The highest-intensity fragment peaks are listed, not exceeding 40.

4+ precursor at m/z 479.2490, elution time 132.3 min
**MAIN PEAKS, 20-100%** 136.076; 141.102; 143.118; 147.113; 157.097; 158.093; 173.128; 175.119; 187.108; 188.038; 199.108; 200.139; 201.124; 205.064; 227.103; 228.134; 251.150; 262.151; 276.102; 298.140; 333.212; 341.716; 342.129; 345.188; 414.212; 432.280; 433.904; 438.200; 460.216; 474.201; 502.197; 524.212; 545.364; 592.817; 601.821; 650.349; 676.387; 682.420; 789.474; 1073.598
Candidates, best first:
#1 GM[+15.9949]APELPEDLYHLVK[+58.0055]K, moderate, 70%
Observed mass: 1912.967 Da
Labelled peaks:
* 136.076 = immonium Y
* 147.113 = y(1)
* 205.064 = b(2)
* 276.102 = b(3)
* 298.140 = int(APE)
* 333.212 = y(2)
* 341.716 = y(5)(2+)
* 342.129 = int(PED)
* 414.212 = int(LYH)
* 432.280 = y(3)
* 433.904 = y(10)(3+)
* 438.200 = b(5)-CH4SO
* 474.201 = a(5)
* 502.197 = b(5)
* 545.364 = y(4)
* 592.817 = y(9)-H2O(2+)
* 601.821 = y(9)(2+)
* 650.349 = y(10)(2+)
* 682.420 = y(5)
* 1073.598 = y(8)

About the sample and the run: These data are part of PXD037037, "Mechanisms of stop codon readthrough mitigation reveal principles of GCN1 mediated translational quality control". The study's record names Caenorhabditis elegans and Homo sapiens. The study examines how metazoan cells clear proteins made by stop codon readthrough into the 3′UTR, involving the BAG6 chaperone complex and the ribosome collision sensor GCN1. Proteomics covers affinity pull-downs (GFP-Trap interactome and mRNA pull-down of a YFP reporter) from C. elegans and samples from human HEK293 cells. Proteins were proteolysed with trypsin. Instrument and fragmentation method: Q Exactive HF, HCD.